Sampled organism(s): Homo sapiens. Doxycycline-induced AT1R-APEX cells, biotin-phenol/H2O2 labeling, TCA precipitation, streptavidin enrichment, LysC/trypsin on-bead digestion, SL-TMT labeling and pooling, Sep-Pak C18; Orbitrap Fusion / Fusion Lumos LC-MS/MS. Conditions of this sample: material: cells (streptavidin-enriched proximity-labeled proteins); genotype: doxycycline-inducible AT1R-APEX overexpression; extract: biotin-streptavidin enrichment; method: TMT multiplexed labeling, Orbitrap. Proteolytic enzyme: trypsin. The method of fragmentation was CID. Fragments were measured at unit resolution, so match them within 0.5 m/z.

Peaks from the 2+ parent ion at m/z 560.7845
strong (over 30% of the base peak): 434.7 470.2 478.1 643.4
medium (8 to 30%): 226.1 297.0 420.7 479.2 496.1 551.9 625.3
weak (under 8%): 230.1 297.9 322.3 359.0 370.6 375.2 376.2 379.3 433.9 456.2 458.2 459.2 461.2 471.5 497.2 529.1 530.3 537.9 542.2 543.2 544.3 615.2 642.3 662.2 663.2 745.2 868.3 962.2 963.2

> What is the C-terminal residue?
Tyrosine (Y)

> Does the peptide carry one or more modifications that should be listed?
The answer is yes: a TMT 6/10/11-plex tag on the N-terminus.

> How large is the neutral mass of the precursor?
First m/z − 1.00728, then × 2: 1119.554 Da.

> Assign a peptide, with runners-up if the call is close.
- (tmt)-EHFPQAY (confidence 99%)

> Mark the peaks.
m/z 478.1: y4
m/z 359.0: b1 +(tmt)-E
m/z 496.1: b2 +H
m/z 643.4: b3 +F
m/z 868.3: b5 +PQ
m/z 434.7: b5^2
m/z 470.2: b6^2 +A
m/z 745.2: y6-NH3
m/z 615.2: a3
m/z 625.3: y5 or b3-H2O
m/z 551.9: prec-H2O^2
m/z 479.2: y4 iso1
m/z 497.2: b2 iso1

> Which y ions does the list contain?
y4.